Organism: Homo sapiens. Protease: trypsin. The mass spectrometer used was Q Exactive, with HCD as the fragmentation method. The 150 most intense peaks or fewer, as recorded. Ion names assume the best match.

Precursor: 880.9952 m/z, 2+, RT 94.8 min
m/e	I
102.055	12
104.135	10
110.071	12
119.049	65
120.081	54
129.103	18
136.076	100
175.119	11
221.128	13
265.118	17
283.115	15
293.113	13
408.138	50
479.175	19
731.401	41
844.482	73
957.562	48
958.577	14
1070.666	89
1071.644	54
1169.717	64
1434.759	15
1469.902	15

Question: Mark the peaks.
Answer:
175.119 y1
731.401 y6
844.482 y7
957.562 y8
1070.666 y9
1169.717 y10
293.113 b2
408.138 b3
479.175 b4
265.118 a2
102.055 imm. E
136.076 imm. Y

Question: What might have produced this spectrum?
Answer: YEDALVLLLTEVLNR (prob. 0.99)

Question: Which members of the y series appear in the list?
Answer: y1, y6, y7, y8, y9 and y10.